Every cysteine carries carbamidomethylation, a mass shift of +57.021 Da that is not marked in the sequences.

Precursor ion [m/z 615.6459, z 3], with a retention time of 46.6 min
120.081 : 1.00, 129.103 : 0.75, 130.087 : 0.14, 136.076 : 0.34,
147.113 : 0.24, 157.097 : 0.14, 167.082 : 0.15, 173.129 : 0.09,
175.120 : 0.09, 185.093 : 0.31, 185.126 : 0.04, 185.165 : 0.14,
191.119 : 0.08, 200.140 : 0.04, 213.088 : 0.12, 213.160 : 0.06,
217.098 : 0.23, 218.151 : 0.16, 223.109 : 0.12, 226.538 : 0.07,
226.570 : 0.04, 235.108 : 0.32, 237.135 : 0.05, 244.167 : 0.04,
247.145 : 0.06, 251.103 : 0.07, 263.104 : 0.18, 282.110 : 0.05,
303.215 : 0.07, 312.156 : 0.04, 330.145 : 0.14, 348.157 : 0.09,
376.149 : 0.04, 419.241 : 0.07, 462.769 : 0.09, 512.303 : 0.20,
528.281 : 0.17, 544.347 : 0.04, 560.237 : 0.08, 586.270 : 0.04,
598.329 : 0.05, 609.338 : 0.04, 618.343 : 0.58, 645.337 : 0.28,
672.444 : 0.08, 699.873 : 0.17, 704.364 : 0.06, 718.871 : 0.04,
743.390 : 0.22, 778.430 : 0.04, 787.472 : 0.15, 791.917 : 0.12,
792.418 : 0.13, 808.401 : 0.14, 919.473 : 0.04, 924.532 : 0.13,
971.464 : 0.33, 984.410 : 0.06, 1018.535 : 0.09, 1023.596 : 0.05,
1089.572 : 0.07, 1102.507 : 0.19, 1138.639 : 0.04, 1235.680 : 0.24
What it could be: {"FDPSYPDVHDKLNVAK": "high, 99%"}
Formula: C84H125N21O26 | Calculated mass: 1843.9105 Da | Mass error: +2.9 ppm | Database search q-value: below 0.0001 | Source protein: M18 family aminopeptidase (Ferpe_0782, H9UBK6) | Residues: 328-343 | Species: Fervidobacterium pennivorans | Measured neutral mass: 1843.916 Da | Termini: one end was not made by the enzyme | Order not fixed by the main ion series: F1-D2, P6-D7, L12-V14
Annotation:
m/z 120.081: immonium F
m/z 129.103: y1-H2O
m/z 618.343: y11^2
m/z 136.076: immonium Y
m/z 235.108: a2
m/z 185.093: PS internal
m/z 147.113: y1
m/z 1235.680: y11
m/z 743.390: y13^2
m/z 512.303: y9^2
m/z 263.104: b2
m/z 699.873: y12^2
m/z 528.281: y14^3
m/z 218.151: y2
m/z 787.472: y7
m/z 167.082: PS-H2O internal
m/z 330.145: PSY-H2O internal
m/z 130.087: y1-NH3
m/z 157.097: PS-CO internal
m/z 924.532: y8
m/z 792.418: y14^2 M+1
m/z 791.917: y14^2
m/z 213.088: DP internal
m/z 223.109: SY-CO internal
m/z 462.769: y8^2
m/z 348.157: PSY internal
m/z 560.237: PSYPD internal
m/z 672.444: y6
m/z 251.103: SY internal
m/z 1023.596: y9
m/z 237.135: VH internal
m/z 544.347: y5
m/z 200.140: y2-H2O
m/z 376.149: YPD internal
m/z 312.156: PDV internal
m/z 609.338: y11-H2O^2

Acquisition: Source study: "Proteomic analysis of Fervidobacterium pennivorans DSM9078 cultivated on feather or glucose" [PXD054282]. The biological source of the sample is Fervidobacterium pennivorans DSM 9078. Conditions of this sample: strain: DSM 9078; genome: CP003260. Digestion of the proteins employed trypsin. Instrument = Orbitrap Exploris 480.